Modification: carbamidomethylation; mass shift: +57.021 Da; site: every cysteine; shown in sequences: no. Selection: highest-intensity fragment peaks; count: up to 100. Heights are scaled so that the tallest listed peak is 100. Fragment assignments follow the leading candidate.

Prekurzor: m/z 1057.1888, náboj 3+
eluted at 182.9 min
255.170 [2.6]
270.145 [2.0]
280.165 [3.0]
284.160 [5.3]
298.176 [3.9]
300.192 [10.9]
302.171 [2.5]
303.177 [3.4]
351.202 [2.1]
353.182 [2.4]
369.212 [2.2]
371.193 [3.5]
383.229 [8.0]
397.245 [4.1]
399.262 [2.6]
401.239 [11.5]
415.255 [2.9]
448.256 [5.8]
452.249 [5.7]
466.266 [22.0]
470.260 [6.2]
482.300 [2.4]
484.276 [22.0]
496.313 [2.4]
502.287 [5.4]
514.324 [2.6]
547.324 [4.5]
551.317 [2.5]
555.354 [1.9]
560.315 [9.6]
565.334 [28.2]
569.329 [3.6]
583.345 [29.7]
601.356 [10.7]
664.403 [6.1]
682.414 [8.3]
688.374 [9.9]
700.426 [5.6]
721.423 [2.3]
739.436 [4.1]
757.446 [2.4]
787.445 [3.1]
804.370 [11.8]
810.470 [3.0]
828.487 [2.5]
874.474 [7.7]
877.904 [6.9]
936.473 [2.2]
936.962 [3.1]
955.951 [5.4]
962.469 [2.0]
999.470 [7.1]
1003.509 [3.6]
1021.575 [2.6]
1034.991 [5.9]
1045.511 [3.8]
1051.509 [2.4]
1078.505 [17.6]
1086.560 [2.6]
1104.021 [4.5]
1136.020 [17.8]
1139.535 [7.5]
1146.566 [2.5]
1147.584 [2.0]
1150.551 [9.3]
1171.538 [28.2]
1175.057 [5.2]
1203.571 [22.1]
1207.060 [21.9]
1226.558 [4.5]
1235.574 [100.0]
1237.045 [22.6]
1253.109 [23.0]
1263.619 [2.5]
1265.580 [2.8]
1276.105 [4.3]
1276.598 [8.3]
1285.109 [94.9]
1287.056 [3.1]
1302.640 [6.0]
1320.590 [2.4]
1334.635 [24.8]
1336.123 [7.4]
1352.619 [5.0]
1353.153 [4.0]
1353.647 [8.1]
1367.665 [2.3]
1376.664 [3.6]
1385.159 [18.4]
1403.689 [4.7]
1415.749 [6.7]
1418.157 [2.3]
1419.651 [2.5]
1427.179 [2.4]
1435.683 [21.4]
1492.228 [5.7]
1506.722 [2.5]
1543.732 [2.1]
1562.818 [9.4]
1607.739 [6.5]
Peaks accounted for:
y2 +QR 303.18
y5 +GSI 560.32
y6 +Q 688.37
y7 +V 787.45
y8 +S 874.47
y9 +E 1003.51
y10 +M[Oxidation] 1150.55
y11 +D 1265.58
y12 +S 1352.62
y15 +PSA 1607.74
y15²⁺ 804.37
y16²⁺ +F 877.90
y17²⁺ +R 955.95
y18²⁺ +S 999.47
y19²⁺ +A 1034.99
y20²⁺ +S 1078.51
y21²⁺ +D 1136.02
y22²⁺ +A 1171.54
y23²⁺ +A 1207.06
y24²⁺ +G 1235.57
y25²⁺ +V 1285.11
y26²⁺ +V 1334.64
y27²⁺ +T 1385.16
y28²⁺ +T 1435.68
y29²⁺ +I 1492.23
b3 +SVI 300.19
b4 +T 401.24
b5 +T 502.29
b6 +V 601.36
b7 +V 700.43
b8 +G 757.45
b9 +A 828.49
b15 1415.75
b16 +F 1562.82
y10-CH4SO 1086.56
y15-CH4SO 1543.73
y21-CH4SO²⁺ 1104.02
y23-CH4SO²⁺ 1175.06
y24-CH4SO²⁺ 1203.57
y24-H2O²⁺ 1226.56
y25-CH4SO²⁺ 1253.11
y25-H2O²⁺ 1276.11
y25-NH3²⁺ 1276.60
y26-CH4SO²⁺ 1302.64
y27-CH4SO²⁺ 1353.15
y28-CH4SO²⁺ 1403.69
y28-NH3²⁺ 1427.18
b4-H2O 383.23
b5-H2O 484.28
b6-H2O 583.35
b7-H2O 682.41
b8-H2O 739.44
b9-H2O 810.47
b23-H2O²⁺ 1139.54
p-NH3³⁺ 1051.51
int. TTV-H2O 284.16
int. TTV 302.17
int. VITT 415.26
y27-CH4SO²⁺ 13C 1353.65
Best hit: SVITTVVGAADSASRFPSASDM[Oxidation]ESVQGSIQR (high)
Elemental formula: C131H217N39O50S | Theoretical neutral mass: 3168.5357 Da | Explained intensity: 79% | Bond coverage: 24 of 30 | Observed mass: 3168.545 Da

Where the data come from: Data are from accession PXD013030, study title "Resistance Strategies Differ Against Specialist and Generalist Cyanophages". The sample: organism: Synechococcus; treatment: cyanophage infection. The enzyme used for digestion was trypsin. Fragment spectra were generated by HCD and measured on Q Exactive.